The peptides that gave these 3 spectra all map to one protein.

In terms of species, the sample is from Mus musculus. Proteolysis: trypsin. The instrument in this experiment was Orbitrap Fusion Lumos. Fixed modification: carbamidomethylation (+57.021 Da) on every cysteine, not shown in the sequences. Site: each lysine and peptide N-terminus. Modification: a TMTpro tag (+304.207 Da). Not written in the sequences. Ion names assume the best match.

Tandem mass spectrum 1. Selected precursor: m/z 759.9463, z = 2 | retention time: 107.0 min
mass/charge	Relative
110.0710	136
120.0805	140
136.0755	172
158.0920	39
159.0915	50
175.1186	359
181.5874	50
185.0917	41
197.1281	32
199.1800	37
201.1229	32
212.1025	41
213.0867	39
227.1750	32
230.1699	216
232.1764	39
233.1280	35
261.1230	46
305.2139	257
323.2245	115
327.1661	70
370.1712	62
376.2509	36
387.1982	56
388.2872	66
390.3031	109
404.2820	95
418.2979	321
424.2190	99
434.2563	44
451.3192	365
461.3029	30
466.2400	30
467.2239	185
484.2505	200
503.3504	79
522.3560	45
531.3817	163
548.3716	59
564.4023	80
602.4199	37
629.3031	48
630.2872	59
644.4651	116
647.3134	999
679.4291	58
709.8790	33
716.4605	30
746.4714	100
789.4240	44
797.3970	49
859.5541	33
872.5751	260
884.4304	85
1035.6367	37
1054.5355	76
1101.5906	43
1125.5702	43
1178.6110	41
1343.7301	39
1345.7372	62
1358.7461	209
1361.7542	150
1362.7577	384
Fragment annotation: y1 (175.12), y3 (387.20), y4 (484.25), y5 (647.31), y9 (1101.59), b1 (418.30), b2 (531.38), b3 (644.47), b5 (872.58), b6 (1035.64), y1-NH3 (158.09), y3-NH3 (370.17), y4-H2O (466.24), y4-NH3 (467.22), y5-H2O (629.30), y5-NH3 (630.29), a1 (390.30), int(PD-CO) (185.09), int(LL-CO) (199.18), int(PD) (213.09), int(LL) (227.18), int(YP-CO) (233.13), int(YP) (261.12), immonium Y (136.08), whole tag (305.21)
Assignment: LLLLDYPPDR
Reliability: 99%
Likely also present: EYAESIGAIVVETSAK/3 at m/z 759.09, with y1 (451.32), y2 (522.36), b4 (797.40), b5 (884.43), b7 (1054.54), b8 (1125.57)

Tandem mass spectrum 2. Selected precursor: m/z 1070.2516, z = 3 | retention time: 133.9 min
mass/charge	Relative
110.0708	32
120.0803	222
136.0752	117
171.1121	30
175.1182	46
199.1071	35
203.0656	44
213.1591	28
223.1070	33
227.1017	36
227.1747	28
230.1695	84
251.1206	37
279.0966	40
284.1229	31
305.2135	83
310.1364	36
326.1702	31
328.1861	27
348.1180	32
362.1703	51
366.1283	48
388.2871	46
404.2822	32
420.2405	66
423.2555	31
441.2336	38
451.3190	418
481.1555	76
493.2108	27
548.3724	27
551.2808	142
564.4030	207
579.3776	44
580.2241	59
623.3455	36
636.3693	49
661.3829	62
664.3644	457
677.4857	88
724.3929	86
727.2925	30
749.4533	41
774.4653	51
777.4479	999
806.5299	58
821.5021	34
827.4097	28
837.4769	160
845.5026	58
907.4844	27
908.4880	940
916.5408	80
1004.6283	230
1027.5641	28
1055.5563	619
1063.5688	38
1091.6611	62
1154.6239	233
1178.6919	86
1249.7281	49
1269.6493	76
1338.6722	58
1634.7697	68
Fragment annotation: y1 (451.32), y2 (564.40), y3 (677.49), y4 (806.53), y6 (1004.63), y7 (1091.66), y8 (1178.69), y9 (1249.73), y13^2+ (845.50), b1 (420.24), b2 (551.28), b3 (664.36), b4 (777.45), b5 (908.49), b6 (1055.56), b7 (1154.62), b8 (1269.65), b11 (1634.77), b9-H2O (1338.67), a3 (636.37), a4 (749.45), a6 (1027.56), int(PT-CO) (171.11), int(PT) (199.11), int(DS) (203.07), int(VI) (213.16), int(II) (227.17), int(YD) (279.10), int(DVI) (328.19), int(DSY-H2O) (348.12), int(FVD) (362.17), int(DSY) (366.13), int(PTEL) (441.23), int(DSYD) (481.16), int(MFVD) (493.21), immonium F (120.08), immonium Y (136.08), whole tag (305.21)
Assignment: DMIIMFVDSYDVILASSPTELLK
Reliability: 99%
Likely also present: GNFTLPEVAECFDEITYVELQK/3 at m/z 1070.89, with y2 (579.38), b3 (623.35), b4 (724.39), y4 (821.50), b5 (837.48), b7 (1063.57)

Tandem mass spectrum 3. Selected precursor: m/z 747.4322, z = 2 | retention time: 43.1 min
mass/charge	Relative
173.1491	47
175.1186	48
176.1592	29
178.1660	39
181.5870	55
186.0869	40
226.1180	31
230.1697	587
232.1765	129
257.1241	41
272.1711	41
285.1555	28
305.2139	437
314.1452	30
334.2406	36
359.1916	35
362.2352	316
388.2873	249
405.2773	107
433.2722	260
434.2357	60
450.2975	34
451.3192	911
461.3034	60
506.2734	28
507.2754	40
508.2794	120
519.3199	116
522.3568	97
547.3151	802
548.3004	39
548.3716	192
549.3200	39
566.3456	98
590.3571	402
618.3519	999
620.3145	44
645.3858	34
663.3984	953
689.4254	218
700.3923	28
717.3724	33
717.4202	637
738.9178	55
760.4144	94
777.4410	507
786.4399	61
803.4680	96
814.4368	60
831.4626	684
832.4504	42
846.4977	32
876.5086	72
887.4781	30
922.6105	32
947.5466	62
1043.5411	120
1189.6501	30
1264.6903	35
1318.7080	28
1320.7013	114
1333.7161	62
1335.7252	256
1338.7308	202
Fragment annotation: y1 (451.32), y2 (566.35), y3 (663.40), y4 (777.44), y5 (876.51), y6 (947.55), b1 (362.24), b2 (433.27), b3 (547.32), b4 (618.35), b5 (717.42), b6 (831.46), b8 (1043.54), y2-NH3 (549.32), y3-H2O (645.39), y4-NH3 (760.41), b5-NH3 (700.39), b6-NH3 (814.44), a1 (334.24), a2 (405.28), a3 (519.32), a4 (590.36), a5 (689.43), a6 (803.47), p-NH3^2+ (738.92), int(AN) (186.09), int(ANA) (257.12), int(NAV) (285.16), whole tag (305.21)
Assignment: GANAVNPDK
Reliability: 99%

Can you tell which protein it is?
Multifunctional procollagen lysine hydroxylase and glycosyltransferase LH3 (Plod3, Q9R0E1).

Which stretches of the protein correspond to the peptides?
GANAVNPDK (33-41), DMIIMFVDSYDVILASSPTELLK (108-130), LLLLDYPPDR (321-330).

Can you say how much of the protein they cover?
Together they cover 42 out of 741 residues (6%).